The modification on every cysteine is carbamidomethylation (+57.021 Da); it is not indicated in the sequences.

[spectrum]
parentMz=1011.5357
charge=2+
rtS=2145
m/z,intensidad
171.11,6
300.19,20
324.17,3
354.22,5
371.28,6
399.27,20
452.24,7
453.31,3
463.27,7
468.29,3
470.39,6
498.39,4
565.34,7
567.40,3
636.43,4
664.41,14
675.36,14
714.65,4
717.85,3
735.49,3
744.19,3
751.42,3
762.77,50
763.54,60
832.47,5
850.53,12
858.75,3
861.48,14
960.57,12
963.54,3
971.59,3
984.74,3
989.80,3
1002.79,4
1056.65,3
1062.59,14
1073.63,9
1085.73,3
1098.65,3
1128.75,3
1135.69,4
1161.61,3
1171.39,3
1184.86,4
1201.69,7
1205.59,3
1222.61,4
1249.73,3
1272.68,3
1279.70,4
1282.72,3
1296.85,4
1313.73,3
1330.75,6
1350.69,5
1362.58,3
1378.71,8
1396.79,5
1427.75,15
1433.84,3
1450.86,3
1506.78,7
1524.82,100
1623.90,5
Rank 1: GLEVVPPEQLVVSPDCGVK
Assignment confidence: 0.99
Mods: only the fixed ones
Molecular formula: C89H148N22O29S
Theoretical neutral mass: 2021.0503 Da
Precursor error: +3.2 ppm
Matched intensity: 61%
Backbone bonds with an ion: 11 of 18
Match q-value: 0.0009
Observed mass: 2021.057 Da
Order not fixed by the main ion series: G1-L2, P7-E8, V12-S13, P14-D15, C16-K19
Peak identities: b(2) at 171.11; b(3) at 300.19; a(4) at 371.28; b(4) at 399.27; y(4) at 463.27; a(5) at 470.39; b(5) at 498.39; a(6) at 567.40; a(7) at 664.41; y(6) at 675.36; y(14)^2 at 762.77; y(8) at 861.48; y(9) at 960.57; y(10)-NH3 at 1056.65; b(10) at 1062.59; y(10) at 1073.63; b(11) at 1161.61; y(11) at 1201.69; y(12)-NH3 at 1313.73; y(13) at 1427.75; y(14)-H2O at 1506.78; y(14) at 1524.82; y(15) at 1623.90

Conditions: Conditions of this sample: run type: fraction series; organism: Candidatus Nanohaloarchaeum antarcticus with Halorubrum lacusprofundi (enrichment co-culture); material: cells (whole cell protein extract); extract: SDS-PAGE gel slice, in-gel trypsin digest; fraction: gel slice below 52 kDa. Cleaved with trypsin. Spectra from Orbitrap Fusion Lumos. Expect fragment mass errors of up to 0.5 m/z.